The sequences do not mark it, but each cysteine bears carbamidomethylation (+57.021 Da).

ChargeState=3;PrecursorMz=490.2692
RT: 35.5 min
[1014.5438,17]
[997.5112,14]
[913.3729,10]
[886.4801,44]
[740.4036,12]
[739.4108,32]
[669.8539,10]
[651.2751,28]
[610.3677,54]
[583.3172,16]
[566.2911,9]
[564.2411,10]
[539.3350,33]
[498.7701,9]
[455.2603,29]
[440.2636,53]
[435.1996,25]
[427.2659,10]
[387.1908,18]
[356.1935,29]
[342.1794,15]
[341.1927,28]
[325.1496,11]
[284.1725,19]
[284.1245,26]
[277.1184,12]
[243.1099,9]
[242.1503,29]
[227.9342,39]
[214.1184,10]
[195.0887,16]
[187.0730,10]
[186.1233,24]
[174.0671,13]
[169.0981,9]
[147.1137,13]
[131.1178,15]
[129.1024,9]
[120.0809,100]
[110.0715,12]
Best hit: IQNVQFEAVVGHK, probability 0.99
Error: +1.6 ppm
Bond coverage: 11 of 12
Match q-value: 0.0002
Observed mass: 1467.786 Da
Residues the ladder does not order: I1-Q2
Fragment annotation:
[1014.5438,17] y9
[997.5112,14] y9-NH3
[913.3729,10] ?
[886.4801,44] y8
[740.4036,12] ?
[739.4108,32] y7
[669.8539,10] y12-NH3 2+
[651.2751,28] ?
[610.3677,54] y6
[583.3172,16] b5
[566.2911,9] b5-NH3
[564.2411,10] ?
[539.3350,33] y5
[498.7701,9] y9-H2O 2+
[455.2603,29] b4
[440.2636,53] y4
[435.1996,25] ?
[427.2659,10] a4
[387.1908,18] ?
[356.1935,29] b3
[342.1794,15] internal-QNV
[341.1927,28] y3
[325.1496,11] ?
[284.1725,19] y2
[284.1245,26] ?
[277.1184,12] internal-FE
[243.1099,9] internal-QN
[242.1503,29] b2
[227.9342,39] ?
[214.1184,10] internal-NV
[195.0887,16] internal-GH
[187.0730,10] ?
[186.1233,24] internal-NV-CO
[174.0671,13] ?
[169.0981,9] ?
[147.1137,13] y1
[131.1178,15] ?
[129.1024,9] y1-H2O
[120.0809,100] imm(F)
[110.0715,12] imm(H)

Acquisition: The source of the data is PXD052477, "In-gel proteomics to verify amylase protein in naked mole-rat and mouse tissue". The study covers Mus musculus and Heterocephalus glaber. Conditions of this sample: extract: in-gel tryptic digest. Digestion of the proteins employed trypsin. Fragment spectra were generated by HCD and measured on Orbitrap Exploris 480.